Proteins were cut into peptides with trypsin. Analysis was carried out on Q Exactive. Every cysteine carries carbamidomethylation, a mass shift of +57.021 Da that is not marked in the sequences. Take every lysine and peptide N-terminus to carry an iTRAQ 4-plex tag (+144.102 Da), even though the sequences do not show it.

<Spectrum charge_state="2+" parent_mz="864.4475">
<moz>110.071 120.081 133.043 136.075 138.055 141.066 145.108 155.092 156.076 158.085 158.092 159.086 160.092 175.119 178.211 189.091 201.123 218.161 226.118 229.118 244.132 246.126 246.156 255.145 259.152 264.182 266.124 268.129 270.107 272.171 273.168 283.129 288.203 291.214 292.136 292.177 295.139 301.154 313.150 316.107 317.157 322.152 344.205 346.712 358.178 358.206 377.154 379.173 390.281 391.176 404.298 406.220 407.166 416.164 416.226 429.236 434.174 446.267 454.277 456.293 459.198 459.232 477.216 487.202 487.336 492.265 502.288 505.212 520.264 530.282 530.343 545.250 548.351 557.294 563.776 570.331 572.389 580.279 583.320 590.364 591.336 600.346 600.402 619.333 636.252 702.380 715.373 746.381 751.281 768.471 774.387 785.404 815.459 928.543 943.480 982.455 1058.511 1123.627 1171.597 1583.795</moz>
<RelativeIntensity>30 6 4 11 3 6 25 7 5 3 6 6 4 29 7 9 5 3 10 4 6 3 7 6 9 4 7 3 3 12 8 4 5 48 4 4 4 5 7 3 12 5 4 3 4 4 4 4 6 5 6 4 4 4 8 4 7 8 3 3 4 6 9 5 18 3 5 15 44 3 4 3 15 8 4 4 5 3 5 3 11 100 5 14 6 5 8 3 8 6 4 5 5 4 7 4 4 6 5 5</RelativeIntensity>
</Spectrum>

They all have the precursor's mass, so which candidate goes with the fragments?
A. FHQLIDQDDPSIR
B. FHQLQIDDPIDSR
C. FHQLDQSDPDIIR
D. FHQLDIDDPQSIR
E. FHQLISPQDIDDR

D = FHQLDIDDPQSIR. Count of matched b and y ions: 7 for A, 6 for B, 9 for C, 11 for D and 6 for E.

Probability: 0.99
Assigned peaks:
600.35 → y5
110.07 → Imm-H
175.12 → y1
145.11 → intact tag
715.37 → y6
557.29 → b3
313.15 → int. PQS
943.48 → y8
158.09 → y1-NH3
120.08 → Imm-F
1171.60 → y10
288.20 → y2
583.32 → y5-NH3
785.40 → b5
292.18 → b1
295.14 → int. PQS-H2O
429.24 → b2
264.18 → a1
358.21 → y3-NH3
1058.51 → y9